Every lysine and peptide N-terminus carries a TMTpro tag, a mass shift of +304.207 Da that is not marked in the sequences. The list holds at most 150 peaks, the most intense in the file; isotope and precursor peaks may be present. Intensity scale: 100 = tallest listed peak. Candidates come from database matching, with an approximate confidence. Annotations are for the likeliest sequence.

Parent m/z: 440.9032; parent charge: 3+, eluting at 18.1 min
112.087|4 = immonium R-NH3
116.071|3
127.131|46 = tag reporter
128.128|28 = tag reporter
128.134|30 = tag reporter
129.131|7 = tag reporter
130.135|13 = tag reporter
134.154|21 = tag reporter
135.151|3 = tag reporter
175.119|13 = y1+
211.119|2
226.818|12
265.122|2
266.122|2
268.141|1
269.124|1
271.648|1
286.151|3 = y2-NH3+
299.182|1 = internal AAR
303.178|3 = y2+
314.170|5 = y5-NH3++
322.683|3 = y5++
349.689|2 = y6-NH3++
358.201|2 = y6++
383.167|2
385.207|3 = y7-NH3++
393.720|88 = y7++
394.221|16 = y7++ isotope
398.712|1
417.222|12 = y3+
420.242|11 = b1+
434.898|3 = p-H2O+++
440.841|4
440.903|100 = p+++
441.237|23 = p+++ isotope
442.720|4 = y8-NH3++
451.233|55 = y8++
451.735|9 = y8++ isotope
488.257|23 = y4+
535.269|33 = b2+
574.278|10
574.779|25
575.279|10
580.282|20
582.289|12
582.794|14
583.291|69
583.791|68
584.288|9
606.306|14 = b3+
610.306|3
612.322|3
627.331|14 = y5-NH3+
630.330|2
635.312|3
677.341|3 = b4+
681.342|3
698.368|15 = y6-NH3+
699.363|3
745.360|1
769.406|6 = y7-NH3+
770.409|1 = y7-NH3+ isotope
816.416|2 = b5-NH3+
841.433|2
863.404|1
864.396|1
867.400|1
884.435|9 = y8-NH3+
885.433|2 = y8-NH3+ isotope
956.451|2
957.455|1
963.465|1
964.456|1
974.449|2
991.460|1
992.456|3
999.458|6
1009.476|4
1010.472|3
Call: DDAARANQR
Match probability: 0.99
Modified residues: only the fixed ones; Chemical formula: C46[13C]7H90N18[15N]2O19; Precursor error: +0.8 ppm; Matched intensity: 67%; Bonds covered: 8 of 8

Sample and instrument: The peptides result from digestion with trypsin. Spectra were acquired on Orbitrap Fusion Lumos.